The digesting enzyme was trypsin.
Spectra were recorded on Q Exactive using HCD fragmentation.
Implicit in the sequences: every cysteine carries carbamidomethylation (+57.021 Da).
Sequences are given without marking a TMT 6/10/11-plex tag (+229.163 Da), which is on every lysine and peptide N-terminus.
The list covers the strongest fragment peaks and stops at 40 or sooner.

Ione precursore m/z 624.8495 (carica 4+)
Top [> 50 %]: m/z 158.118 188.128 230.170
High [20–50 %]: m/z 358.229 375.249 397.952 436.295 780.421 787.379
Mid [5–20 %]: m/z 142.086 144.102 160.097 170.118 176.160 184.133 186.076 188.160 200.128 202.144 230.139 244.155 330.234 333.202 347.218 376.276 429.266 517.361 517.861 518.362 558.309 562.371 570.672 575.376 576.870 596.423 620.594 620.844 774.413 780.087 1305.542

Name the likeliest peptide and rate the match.
QAENDSSNDDKTKK - confident, 99%

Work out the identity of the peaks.
intact tag = 230.17; y4^3 = 397.95; b5 = 787.38; y5^3 = 436.30; b1 = 358.23; y9^3 = 570.67; precursor-17^4 = 620.59; b3 = 558.31; b2 = 429.27; a1 = 330.23; y4^2 = 596.42; y1 = 376.28; b10 = 1305.54; precursor-17^4+i = 620.84

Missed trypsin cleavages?
2: after K11 and K13.

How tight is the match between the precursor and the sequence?
Calc. m/z 624.8482, error +2.0 ppm.

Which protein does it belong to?
Serrate RNA effector molecule homolog (Srrt, Q99MR6), residues 314 to 327.

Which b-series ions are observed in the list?
b1, b2, b3, b5 and b10.